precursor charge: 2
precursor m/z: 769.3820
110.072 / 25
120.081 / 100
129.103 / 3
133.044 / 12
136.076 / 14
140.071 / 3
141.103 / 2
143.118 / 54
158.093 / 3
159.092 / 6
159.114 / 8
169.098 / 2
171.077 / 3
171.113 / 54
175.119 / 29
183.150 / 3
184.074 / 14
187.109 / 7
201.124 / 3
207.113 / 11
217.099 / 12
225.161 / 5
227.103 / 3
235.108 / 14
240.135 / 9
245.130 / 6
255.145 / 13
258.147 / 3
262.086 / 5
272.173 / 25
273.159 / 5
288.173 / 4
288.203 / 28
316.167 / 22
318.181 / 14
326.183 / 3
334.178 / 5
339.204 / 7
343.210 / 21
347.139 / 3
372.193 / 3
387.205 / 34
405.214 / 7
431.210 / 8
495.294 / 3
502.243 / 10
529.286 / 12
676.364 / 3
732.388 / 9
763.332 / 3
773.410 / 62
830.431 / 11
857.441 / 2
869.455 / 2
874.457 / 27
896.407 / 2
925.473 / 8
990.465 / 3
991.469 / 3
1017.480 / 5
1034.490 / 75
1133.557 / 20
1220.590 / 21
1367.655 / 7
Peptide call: AVFSVC(+57.02)TPFWAPR - 99%
Modifications: carbamidomethylation on C6; Molecular formula: C73H104N18O17S; Intensity explained: 80%; Bonds covered: 11 of 12; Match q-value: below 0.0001; Protein: Epoxide hydrolase (NCU00350, Q7RZL5); Location: 156-168; Order taken from the database: A1-V2
Marked peaks: immonium F at 120.081 | immonium C(cam) at 133.044 | internal AP-CO at 141.103 | a2 at 143.118 | y1-NH3 at 158.093 | immonium W at 159.092 | internal SV-CO at 159.114 | internal AP at 169.098 | b2 at 171.113 | y1 at 175.119 | internal SV at 187.109 | internal FS-CO at 207.113 | internal FS-H2O at 217.099 | internal FS at 235.108 | internal PF at 245.130 | y2-NH3 at 255.145 | internal C(+57.02)T at 262.086 | y2 at 272.173 | internal VFS-H2O at 316.167 | b3 at 318.181 | y3-NH3 at 326.183 | internal VFS at 334.178 | y3 at 343.210 | internal SVC(+57.02) at 347.139 | y6(2+) at 387.205 | b4 at 405.214 | internal PFW at 431.210 | internal PFWA at 502.243 | y4 at 529.286 | y5 at 676.364 | y6 at 773.410 | y7 at 874.457 | b9-H2O at 991.469 | y8 at 1034.490 | y9 at 1133.557 | y10 at 1220.590 | y11 at 1367.655

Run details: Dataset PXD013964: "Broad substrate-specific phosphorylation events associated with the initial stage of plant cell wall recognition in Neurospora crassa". Derived from Neurospora crassa. Digestion of the proteins employed trypsin. The data come from Q Exactive.